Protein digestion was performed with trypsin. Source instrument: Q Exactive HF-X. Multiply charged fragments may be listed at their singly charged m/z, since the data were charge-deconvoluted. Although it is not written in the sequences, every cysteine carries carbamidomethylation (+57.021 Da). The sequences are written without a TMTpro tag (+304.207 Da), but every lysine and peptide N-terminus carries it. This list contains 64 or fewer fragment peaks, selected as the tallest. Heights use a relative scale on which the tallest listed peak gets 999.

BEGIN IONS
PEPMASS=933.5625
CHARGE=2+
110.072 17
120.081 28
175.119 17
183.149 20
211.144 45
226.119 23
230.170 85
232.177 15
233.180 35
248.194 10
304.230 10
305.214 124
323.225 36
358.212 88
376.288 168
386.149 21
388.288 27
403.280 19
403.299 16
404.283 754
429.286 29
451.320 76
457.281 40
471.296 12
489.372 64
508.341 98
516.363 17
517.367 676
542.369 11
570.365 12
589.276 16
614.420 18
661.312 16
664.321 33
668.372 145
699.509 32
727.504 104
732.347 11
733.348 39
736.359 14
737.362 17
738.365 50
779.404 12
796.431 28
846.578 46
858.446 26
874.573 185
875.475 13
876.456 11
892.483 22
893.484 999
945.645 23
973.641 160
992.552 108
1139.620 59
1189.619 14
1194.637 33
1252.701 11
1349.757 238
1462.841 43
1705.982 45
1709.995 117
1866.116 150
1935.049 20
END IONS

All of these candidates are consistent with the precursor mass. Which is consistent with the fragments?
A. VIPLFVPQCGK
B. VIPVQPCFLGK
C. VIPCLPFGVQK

A, VIPLFVPQCGK. b and y ions matched in the spectrum: 16 for A, 8 for B and 7 for C.

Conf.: 99%
Peak assignments: {"120.081": "Imm-F", "183.149": "internal-IP-CO", "211.144": "internal-IP", "226.119": "internal-PQ", "305.214": "intact tag", "358.212": "internal-PLF", "376.288": "a1+", "386.149": "internal-PQC", "404.283": "b1+", "451.320": "y1+", "457.281": "internal-PLFV", "471.296": "internal-IPLF", "489.372": "a2+", "508.341": "y2+", "517.367": "b2+", "614.420": "b3+", "668.372": "y3+", "699.509": "a4+", "727.504": "b4+", "779.404": "y4-NH3+", "796.431": "y4+", "846.578": "a5+", "874.573": "b5+", "876.456": "y5-NH3+", "893.484": "y5+", "945.645": "a6+", "973.641": "b6+", "992.552": "y6+", "1139.620": "y7+", "1252.701": "y8+", "1349.757": "y9+", "1462.841": "y10+", "1866.116": "precursor+"}